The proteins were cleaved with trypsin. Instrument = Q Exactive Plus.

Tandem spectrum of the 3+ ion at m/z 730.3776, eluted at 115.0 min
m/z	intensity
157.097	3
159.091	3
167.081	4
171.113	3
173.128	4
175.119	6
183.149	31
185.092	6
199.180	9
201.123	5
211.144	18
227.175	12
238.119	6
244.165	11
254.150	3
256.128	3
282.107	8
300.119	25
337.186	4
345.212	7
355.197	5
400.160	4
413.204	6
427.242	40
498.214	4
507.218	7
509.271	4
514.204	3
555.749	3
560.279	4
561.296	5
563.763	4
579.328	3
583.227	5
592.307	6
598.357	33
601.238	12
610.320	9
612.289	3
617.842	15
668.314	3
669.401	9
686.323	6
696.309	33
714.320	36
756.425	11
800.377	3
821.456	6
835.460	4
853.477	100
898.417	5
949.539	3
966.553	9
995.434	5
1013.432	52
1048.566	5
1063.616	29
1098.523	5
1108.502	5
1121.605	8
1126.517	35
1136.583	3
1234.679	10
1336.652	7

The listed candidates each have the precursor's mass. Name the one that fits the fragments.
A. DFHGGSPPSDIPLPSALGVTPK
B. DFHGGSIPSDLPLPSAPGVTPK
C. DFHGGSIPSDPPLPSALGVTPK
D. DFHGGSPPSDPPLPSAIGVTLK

Candidate B: DFHGGSIPSDLPLPSAPGVTPK.

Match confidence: 99%
Fragment ions:
* 244.165 = y2
* 345.212 = y3
* 598.357 = y6
* 669.401 = y7
* 756.425 = y8
* 853.477 = y9
* 427.242 = y9^2
* 966.553 = y10
* 1063.616 = y11
* 400.160 = b3
* 514.204 = b5
* 601.238 = b6
* 714.320 = b7
* 898.417 = b9
* 1013.432 = b10
* 507.218 = b10^2
* 1126.517 = b11
* 563.763 = b11^2
* 612.289 = b12^2
* 1336.652 = b13
* 835.460 = y9-18
* 949.539 = y10-17
* 583.227 = b6-18
* 696.309 = b7-18
* 995.434 = b10-18
* 498.214 = b10-18^2
* 1108.502 = b11-18
* 686.323 = a7
* 1098.523 = a11
* 157.097 = GV internal
* 167.081 = PS-18 internal
* 173.128 = SI-28 internal
* 183.149 = IP-28 internal
* 185.092 = PS internal
* 201.123 = SI internal
* 211.144 = IP internal
* 238.119 = PSA-18 internal
* 254.150 = PGV internal
* 256.128 = PSA internal
* 282.107 = PSD-18 internal
* 300.119 = PSD internal
* 355.197 = GSIP internal
* 413.204 = IPSD internal
* 509.271 = PSAPGV internal